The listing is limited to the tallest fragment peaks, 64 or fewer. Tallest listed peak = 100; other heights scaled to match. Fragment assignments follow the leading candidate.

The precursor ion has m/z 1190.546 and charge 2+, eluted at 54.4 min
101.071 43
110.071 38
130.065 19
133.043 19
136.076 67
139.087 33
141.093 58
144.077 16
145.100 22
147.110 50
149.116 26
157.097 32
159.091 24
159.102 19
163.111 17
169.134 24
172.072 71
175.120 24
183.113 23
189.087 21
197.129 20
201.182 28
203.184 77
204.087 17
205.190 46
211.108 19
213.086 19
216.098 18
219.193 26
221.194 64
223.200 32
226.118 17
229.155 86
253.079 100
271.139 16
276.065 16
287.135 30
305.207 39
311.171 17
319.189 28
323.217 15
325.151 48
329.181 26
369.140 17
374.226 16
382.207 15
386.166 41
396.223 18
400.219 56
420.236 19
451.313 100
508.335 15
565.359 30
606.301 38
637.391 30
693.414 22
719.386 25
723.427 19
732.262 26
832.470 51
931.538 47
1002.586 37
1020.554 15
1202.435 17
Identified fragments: immonium Q = 101.071, immonium C(cam) = 133.043, immonium W = 159.091, b2-H2O = 183.113, b3-H2O = 311.171, b3 = 329.181, b4-H2O = 382.207, b4 = 400.219, y1 = 451.313, y2 = 637.391
Ranked matches: {"LSQALC(cam)DFEEDFC(cam)QWK(itraq8)": "more likely than not, 75%", "none of these": "less likely, 25%"}

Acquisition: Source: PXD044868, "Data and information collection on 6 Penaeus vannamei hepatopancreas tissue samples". The sample was prepared from Penaeus vannamei. Conditions of this sample: material: hepatopancreas; treatment: white spot syndrome virus infection; time: 12 h post infection. Enzyme used for proteolysis: trypsin. The instrument was Q Exactive HF.